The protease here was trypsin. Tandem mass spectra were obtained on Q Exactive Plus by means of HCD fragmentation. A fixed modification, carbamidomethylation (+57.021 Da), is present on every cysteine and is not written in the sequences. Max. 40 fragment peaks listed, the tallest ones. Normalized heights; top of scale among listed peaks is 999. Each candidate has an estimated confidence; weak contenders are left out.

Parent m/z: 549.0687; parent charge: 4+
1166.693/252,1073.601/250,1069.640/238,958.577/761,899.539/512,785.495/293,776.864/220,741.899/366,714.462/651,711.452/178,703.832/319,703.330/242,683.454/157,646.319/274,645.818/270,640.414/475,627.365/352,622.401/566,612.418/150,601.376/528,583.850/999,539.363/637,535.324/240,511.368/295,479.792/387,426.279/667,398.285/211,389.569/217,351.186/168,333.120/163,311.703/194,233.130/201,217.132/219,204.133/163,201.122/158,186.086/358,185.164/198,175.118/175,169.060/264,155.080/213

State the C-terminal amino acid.
Lysine (K)

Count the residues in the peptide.
The peptide has 23 residues.

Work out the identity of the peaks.
y2+ +GK = 204.133 | y7+ = 714.462 | y8+ +A = 785.495 | y9+ +N = 899.539 | y11+ +GL = 1069.640 | y11++ = 535.324 | y12+ +P = 1166.693 | y12++ = 583.850 | y12+++ = 389.569 | y13++ +S = 627.365 | y16++ +GGD = 741.899 | b4+ = 426.279 | b5+ +L = 539.363 | b6+ +T = 640.414 | b7+ +A = 711.452 | b6-H2O+ = 622.401 | b6-H2O++ = 311.703 | a4+ = 398.285 | a5+ = 511.368 | a6+ = 612.418 | a7+ = 683.454 | PG internal = 155.080

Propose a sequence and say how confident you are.
RIGVLTAGGDSPGLNAAIRGLGK
Confidence in the match: 99%
Likely interfering peptide: GQM(+15.99)LQDPFLNALRK/3 at m/z 549.63, with b2+ = 186.086 | b3+ = 333.120 | y5+ = 601.376 | y8+ = 958.577 | y9+ = 1073.601